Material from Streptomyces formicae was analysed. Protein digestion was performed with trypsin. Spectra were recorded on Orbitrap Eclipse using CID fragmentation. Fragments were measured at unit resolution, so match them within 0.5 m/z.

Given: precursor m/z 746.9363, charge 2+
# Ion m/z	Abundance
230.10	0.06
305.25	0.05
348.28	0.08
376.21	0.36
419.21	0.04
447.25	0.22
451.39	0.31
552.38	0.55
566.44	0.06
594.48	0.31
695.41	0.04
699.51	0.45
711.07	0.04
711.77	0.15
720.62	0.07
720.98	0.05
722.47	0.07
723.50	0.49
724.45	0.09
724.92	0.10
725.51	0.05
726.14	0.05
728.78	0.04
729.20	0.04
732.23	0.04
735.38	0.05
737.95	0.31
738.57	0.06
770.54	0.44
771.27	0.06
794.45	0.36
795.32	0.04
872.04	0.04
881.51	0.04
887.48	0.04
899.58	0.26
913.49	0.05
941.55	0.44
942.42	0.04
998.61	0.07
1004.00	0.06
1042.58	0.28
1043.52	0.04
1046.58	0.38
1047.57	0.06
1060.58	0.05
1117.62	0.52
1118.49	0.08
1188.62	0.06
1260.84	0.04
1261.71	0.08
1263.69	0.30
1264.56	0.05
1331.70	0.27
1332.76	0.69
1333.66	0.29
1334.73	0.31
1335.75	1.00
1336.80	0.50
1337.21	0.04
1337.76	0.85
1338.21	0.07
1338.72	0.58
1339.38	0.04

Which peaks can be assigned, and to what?
y1+ at 451.39, y2+ at 552.38, y3+ at 699.51, y4+ at 770.54, y5+ at 899.58, y6+ at 1046.58, y7+ at 1117.62, b1+ at 376.21, b2+ at 447.25, b3+ at 594.48, b4+ at 723.50, b5+ at 794.45, b6+ at 941.55, b7+ at 1042.58, y5-H2O+ at 881.51, a1+ at 348.28, a3+ at 566.44, a4+ at 695.41, prec-H2O++ at 737.95, b4+ 13C at 724.45, b5+ 13C at 795.32, b6+ 13C at 942.42, b7+ 13C at 1043.52, y6+ 13C at 1047.57, y7+ 13C at 1118.49

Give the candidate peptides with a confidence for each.
[TMTpro]-AAFEAFTK[TMTpro] - 99%

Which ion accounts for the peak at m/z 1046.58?
It is y6+ at m/z 1046.58: the last 6 residues (FEAFTK), charge 1+.